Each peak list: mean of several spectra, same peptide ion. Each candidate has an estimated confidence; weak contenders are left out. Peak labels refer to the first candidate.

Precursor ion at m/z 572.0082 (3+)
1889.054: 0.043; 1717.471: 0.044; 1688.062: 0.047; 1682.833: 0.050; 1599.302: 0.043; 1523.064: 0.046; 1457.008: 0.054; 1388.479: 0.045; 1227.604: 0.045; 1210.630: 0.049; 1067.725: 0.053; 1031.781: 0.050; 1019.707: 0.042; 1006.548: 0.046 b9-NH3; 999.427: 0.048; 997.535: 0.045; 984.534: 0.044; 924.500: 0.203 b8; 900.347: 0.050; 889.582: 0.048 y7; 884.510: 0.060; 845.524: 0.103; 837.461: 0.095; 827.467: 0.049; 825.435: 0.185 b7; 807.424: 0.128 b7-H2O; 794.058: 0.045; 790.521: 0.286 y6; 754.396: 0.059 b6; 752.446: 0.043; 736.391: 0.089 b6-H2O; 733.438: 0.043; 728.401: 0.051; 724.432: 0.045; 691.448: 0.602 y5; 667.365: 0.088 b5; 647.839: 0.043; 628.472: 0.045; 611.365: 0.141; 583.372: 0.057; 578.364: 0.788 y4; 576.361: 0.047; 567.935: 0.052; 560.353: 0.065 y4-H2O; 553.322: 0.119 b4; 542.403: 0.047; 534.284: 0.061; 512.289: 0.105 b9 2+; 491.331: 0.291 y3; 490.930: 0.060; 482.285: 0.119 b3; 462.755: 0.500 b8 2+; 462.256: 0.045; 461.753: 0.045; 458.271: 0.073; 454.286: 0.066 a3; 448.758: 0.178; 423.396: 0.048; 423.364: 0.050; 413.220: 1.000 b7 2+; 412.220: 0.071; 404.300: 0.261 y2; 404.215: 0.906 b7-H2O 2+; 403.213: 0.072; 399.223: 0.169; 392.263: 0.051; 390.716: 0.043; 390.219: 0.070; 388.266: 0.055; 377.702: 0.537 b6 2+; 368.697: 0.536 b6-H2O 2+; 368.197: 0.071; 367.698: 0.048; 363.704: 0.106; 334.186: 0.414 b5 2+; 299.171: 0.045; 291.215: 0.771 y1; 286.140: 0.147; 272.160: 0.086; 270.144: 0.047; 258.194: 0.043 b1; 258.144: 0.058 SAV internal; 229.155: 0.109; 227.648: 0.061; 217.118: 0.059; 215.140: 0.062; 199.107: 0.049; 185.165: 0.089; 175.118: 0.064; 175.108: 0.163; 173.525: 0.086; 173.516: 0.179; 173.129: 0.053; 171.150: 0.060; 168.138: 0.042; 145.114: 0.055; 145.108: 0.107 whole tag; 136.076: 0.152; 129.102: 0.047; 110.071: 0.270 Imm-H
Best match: (+144.10)-LSHANSAVVLSSIK(+144.10)
Certainty: 0.99
Formula: C70[13C]6H132N20[15N]2O22
Theoretical neutral mass: 1713.0029 Da
Backbone bonds with an ion: 12 of 13
Stretches of unproven order: S2-H3

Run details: The biological source of the sample is Plasmodium falciparum. Fragmentation type: HCD.